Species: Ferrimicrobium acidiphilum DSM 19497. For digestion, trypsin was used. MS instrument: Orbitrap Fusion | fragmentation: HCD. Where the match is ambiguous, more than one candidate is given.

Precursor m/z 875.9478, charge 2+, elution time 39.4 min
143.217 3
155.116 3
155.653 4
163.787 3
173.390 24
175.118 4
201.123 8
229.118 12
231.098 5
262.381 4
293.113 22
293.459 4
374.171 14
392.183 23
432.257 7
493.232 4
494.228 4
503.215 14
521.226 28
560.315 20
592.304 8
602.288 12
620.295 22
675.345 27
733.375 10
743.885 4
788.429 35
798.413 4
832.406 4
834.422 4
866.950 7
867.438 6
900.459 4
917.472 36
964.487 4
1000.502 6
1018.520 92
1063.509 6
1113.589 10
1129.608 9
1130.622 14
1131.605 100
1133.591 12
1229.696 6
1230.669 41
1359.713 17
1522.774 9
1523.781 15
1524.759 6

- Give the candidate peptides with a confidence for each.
  Q[Deamidated]VYEVLTELDQGSLR
Chance of being right: 99%

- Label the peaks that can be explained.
  1131.605: y10, 1018.520: y9, 1230.669: y11, 917.472: y8, 788.429: y7, 521.226: b4, 675.345: y6, 392.183: b3, 620.295: b5, 293.113: YE internal, 560.315: y5, 1359.713: y12, 1523.781: y13 13C, 503.215: b4-H2O, 374.171: b3-H2O, 229.118: b2, 602.288: b5-H2O, 1113.589: y10-H2O, 733.375: b6, 1522.774: y13, 201.123: a2, 866.950: prec-H2O 2+, 432.257: y4, 867.438: prec-NH3 2+, 1000.502: y9-H2O, 231.098: TE internal, 493.232: a4, 175.118: y1, 834.422: b7

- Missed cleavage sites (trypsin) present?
  There are none.

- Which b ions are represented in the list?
  b2, b3, b4, b5, b6 and b7.